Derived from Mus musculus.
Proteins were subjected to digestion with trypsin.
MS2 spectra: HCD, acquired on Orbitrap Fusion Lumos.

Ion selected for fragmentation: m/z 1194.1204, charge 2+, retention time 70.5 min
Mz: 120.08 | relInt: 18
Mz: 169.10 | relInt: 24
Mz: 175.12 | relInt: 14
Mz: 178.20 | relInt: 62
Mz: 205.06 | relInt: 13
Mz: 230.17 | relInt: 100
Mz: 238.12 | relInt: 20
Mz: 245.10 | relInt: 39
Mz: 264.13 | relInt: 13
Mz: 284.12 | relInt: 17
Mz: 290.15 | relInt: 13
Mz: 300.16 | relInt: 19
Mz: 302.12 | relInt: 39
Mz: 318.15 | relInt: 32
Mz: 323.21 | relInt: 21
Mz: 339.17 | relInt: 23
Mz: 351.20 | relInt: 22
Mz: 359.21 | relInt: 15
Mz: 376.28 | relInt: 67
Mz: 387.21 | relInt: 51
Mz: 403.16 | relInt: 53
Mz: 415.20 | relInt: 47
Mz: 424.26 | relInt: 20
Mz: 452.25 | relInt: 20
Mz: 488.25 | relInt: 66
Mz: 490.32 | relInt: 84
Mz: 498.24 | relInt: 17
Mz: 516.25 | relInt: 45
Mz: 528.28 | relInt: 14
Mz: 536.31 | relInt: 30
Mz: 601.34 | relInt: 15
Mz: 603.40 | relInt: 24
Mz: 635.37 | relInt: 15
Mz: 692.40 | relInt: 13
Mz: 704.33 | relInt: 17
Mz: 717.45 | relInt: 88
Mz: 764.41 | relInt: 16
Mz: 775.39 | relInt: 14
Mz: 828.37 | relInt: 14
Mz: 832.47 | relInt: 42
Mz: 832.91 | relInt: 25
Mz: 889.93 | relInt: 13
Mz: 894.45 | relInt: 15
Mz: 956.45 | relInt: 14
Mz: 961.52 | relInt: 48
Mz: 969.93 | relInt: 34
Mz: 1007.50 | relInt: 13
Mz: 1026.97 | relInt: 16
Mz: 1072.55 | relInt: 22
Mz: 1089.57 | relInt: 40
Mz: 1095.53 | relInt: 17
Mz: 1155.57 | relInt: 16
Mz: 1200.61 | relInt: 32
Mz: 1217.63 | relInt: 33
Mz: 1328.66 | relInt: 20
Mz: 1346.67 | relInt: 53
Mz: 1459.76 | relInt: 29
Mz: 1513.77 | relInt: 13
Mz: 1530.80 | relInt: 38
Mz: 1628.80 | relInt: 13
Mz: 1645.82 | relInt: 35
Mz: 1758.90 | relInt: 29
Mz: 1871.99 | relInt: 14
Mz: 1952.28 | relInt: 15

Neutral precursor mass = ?
2386.226 Da, i.e. (m/z − 1.00728) × 2.

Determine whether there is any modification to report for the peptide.
Yes, specifically oxidation on M3 and a TMT 6/10/11-plex tag on K19.

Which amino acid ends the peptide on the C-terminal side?
K, that is, lysine.

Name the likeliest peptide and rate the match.
TPM[Oxidation]GIILDALEQQEDNINK[TMT6plex]
Posterior probability: 95%

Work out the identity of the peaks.
y1 at 376.28 | y2 at 490.32 | y3 at 603.40 | y4 at 717.45 | y5 at 832.47 | y6 at 961.52 | y7 at 1089.57 | y8 at 1217.63 | y9 at 1346.67 | y10 at 1459.76 | y11 at 1530.80 | y12 at 1645.82 | y13 at 1758.90 | y14 at 1871.99 | b4 at 403.16 | b5 at 516.25 | y7-NH3 at 1072.55 | y8-NH3 at 1200.61 | y9-H2O at 1328.66 | y11-NH3 at 1513.77 | y12-NH3 at 1628.80 | b4-CH4SO at 339.17 | b5-CH4SO at 452.25 | b5-H2O at 498.24 | a3 at 318.15 | a5 at 488.25 | int(M[Oxidation]G) at 205.06 | int(PM[Oxidation]) at 245.10 | int(LDA) at 300.16 | int(PM[Oxidation]G) at 302.12 | int(PM[Oxidation]GI) at 415.20 | int(PM[Oxidation]GII) at 528.28 | intact tag at 230.17